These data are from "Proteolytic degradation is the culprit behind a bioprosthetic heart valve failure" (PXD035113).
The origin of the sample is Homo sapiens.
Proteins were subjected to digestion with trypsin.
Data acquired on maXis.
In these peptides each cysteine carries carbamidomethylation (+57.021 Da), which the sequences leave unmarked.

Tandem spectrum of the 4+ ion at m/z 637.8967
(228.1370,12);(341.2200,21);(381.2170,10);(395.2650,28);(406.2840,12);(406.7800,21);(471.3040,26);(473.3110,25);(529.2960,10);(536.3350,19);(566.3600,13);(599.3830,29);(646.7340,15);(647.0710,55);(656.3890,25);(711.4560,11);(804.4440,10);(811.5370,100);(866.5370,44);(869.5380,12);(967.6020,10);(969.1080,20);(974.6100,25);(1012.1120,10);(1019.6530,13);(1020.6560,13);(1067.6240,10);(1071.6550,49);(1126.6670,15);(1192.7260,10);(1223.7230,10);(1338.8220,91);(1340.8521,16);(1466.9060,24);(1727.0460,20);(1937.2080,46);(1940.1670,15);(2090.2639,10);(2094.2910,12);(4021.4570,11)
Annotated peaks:
m/z 228.14: b2
m/z 341.22: b3
m/z 473.31: y4
m/z 536.34: y9++
m/z 811.54: y7
m/z 969.11: y17++
m/z 974.61: y8
m/z 1071.66: y9
m/z 1192.73: b22-H2O++
m/z 1338.82: y12
m/z 1466.91: y13
m/z 1937.21: y17
First choice: LNLVATPLFLKPGIPYPIKVQVK
Confidence: probable, 90%
Modifications: none; Formula: C125H206N28O28; Error: +0.8 ppm; Matched intensity: 48%; Taxon: Homo sapiens; Observed mass: 2547.558 Da